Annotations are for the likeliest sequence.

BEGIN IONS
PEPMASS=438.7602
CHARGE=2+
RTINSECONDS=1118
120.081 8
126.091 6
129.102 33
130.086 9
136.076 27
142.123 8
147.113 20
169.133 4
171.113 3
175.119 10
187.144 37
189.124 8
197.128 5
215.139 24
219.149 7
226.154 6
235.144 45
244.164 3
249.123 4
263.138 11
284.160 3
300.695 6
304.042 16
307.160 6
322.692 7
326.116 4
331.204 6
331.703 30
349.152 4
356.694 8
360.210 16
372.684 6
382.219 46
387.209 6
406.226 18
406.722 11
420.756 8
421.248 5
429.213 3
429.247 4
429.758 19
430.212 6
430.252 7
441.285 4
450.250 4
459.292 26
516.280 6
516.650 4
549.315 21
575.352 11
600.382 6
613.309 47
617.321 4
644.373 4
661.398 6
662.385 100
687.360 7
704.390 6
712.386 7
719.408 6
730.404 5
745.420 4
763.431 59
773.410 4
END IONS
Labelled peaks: 662.385: y(6) | 763.431: y(7) | 382.219: y(7) 2+ | 187.144: a(2) | 129.102: y(1)-H2O | 215.139: b(2) | 147.113: y(1) | 429.758: prec-H2O 2+ | 575.352: y(5) | 130.086: y(1)-NH3 | 430.252: prec-NH3 2+ | 322.692: y(6)-H2O 2+ | 197.128: b(2)-H2O | 730.404: b(7) | 745.420: y(7)-H2O | 644.373: y(6)-H2O | 429.247: int(SKNV) | 284.160: b(3)-H2O
Possible identities:
1. ITSSKNVK [very likely]
Modified residues: none
Theoretical neutral mass: 875.5076 Da
Error: -2.0 ppm
Precursor neutral mass: 875.506 Da

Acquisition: The sample: run type: standard. How were the ions fragmented? By HCD. Material: synthetic peptides.